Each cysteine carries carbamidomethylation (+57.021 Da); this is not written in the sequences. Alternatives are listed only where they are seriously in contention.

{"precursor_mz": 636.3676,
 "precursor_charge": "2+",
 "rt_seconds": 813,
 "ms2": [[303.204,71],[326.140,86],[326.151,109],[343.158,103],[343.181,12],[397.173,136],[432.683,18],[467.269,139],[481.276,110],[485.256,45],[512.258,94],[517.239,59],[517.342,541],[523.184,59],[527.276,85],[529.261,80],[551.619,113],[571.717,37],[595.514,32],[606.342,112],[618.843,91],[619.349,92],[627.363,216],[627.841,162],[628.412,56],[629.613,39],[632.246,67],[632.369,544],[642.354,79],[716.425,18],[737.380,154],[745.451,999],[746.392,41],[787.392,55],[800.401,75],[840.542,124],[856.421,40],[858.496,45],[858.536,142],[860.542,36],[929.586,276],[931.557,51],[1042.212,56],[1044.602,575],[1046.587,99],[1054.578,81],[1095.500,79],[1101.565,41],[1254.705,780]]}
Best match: QVDALIDTIKR - high, 99%
Mods: none
Chemical formula: C55H98N16O18
Precursor mass error: -3.0 ppm
Share of listed intensity explained: 53%
Bond coverage: 6 of 10
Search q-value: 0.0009
From protein: Unconventional myosin-XVIIIa (Myo18a, Q9JMH9)
Taxon: Mus musculus
Neutral mass: 1270.721 Da
Peak labels: y4 (517.342), y5 +D (632.369), y6 +I (745.451), y7 +L (858.536), y8 +A (929.586), y9 +D (1044.602), b3 +QVD (343.158), b5 +AL (527.276), b4-NH3 (397.173), b7-H2O (737.380), p-H2O(2+) (627.363)

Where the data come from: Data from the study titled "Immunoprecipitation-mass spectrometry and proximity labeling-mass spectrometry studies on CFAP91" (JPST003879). Sample organism: Mus musculus. Experimental condition: method: nanoLC-MS/MS, timsTOF Pro. The protein sample was treated with trypsin for digestion.